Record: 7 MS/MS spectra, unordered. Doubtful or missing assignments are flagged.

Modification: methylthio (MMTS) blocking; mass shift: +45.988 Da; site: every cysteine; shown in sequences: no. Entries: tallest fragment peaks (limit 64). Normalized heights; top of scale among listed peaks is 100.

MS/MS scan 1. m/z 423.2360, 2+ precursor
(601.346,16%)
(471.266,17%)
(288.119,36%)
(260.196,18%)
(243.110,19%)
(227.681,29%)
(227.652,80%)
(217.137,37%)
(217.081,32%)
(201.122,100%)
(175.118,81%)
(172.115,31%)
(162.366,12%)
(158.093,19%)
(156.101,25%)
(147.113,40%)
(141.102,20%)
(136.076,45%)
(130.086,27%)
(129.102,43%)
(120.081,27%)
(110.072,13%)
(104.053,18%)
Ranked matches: unassigned
Neutral mass: 844.457 Da

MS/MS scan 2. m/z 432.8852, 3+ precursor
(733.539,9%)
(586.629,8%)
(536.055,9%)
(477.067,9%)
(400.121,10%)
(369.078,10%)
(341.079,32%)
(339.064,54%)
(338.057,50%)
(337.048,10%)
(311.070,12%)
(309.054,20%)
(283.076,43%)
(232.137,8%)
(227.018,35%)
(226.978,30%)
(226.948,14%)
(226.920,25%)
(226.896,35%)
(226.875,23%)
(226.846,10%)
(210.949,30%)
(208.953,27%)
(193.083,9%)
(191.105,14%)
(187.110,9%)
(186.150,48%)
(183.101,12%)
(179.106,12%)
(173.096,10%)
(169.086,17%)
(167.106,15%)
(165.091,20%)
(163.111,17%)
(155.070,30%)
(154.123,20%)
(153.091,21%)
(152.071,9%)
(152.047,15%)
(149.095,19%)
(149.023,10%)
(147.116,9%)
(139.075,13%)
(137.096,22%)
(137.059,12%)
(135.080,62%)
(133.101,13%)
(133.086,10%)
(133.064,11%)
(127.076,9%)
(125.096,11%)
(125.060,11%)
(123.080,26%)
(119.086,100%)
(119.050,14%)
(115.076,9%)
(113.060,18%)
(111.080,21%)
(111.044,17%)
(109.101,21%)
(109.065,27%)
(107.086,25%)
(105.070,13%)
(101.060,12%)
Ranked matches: none found
Neutral mass: 1295.634 Da

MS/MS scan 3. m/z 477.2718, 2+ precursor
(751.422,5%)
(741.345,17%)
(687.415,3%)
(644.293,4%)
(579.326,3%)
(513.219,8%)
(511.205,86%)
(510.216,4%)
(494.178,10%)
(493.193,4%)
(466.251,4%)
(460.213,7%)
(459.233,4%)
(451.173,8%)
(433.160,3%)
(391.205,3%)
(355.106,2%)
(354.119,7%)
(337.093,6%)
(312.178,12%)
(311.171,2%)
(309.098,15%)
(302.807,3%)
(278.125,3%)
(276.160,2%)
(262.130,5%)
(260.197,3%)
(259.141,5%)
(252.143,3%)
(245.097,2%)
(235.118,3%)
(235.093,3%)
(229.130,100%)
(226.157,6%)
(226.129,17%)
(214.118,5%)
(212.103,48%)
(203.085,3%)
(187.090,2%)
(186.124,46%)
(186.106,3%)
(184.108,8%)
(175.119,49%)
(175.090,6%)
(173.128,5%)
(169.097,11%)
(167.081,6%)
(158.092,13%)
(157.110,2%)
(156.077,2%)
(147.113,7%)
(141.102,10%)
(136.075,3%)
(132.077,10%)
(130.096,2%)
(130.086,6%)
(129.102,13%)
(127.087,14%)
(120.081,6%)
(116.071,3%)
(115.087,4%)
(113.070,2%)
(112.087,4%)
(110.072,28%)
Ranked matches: no peptide assigned
Neutral mass: 952.529 Da

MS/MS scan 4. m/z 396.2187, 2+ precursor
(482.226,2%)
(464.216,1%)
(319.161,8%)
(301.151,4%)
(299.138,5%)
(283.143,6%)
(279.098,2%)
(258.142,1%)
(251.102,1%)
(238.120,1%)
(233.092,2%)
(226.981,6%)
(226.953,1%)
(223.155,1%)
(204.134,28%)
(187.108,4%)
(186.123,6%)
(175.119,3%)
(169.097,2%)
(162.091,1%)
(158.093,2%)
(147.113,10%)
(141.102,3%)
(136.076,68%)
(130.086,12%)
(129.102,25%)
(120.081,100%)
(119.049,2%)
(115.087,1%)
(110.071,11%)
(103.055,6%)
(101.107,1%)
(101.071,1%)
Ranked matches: none found
Neutral mass: 790.423 Da

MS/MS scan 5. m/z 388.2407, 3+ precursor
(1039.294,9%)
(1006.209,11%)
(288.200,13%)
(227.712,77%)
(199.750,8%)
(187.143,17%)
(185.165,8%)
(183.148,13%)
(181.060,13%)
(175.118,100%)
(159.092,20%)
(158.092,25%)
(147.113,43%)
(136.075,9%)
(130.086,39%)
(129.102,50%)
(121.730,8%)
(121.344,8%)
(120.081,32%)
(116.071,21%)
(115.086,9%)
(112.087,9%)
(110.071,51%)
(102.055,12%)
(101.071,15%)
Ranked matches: no peptide assigned
Neutral mass: 1161.700 Da

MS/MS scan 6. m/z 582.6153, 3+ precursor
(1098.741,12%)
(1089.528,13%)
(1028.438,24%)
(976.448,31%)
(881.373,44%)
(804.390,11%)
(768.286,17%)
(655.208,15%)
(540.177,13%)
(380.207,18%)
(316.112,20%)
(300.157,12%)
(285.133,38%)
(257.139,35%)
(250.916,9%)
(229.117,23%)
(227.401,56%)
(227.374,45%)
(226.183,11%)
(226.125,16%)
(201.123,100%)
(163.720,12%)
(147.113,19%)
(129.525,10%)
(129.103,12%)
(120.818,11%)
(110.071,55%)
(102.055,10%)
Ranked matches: no confident match
Neutral mass: 1744.824 Da

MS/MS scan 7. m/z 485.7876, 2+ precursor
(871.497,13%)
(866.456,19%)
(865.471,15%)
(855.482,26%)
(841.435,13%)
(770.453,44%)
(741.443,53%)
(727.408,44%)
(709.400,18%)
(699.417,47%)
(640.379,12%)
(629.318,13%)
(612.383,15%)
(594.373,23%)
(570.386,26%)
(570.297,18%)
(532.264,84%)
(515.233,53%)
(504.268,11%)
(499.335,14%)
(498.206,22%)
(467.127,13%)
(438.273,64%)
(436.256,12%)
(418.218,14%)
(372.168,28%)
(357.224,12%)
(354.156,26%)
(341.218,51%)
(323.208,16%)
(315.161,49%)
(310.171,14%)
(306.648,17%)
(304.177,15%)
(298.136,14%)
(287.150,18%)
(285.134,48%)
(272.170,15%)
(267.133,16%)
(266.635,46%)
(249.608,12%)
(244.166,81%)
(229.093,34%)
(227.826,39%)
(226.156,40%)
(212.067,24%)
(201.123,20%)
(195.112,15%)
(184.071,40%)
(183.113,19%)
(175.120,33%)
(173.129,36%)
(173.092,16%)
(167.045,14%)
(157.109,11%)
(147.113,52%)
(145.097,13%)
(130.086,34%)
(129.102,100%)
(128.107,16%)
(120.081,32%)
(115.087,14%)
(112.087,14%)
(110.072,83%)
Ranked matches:
1) TVRPSVSPK: leaning
Neutral mass: 969.561 Da
Fragment assignments: imm(R-17) = 112.09 | y1-18 = 129.10 | y1-17 = 130.09 | y1 = 147.11 | a2 = 173.13 | b2-18 = 183.11 | b2 = 201.12 | y2-18 = 226.16 | y2 = 244.17 | b3 = 357.22 | a6 = 612.38 | b6 = 640.38 | a7 = 699.42 | b7-18 = 709.40 | b7 = 727.41 | y7 = 770.45

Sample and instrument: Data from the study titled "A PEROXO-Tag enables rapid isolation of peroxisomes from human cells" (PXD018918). Sample source (organism): Homo sapiens. The study introduces a peroxisome-targeted 3XHA epitope tag (PEROXO-Tag) and an anti-HA immunoprecipitation workflow for rapid isolation of peroxisomes from HEK293T cells, characterised by proteomics. Enzyme used for proteolysis: trypsin. Source instrument: Q Exactive HF-X.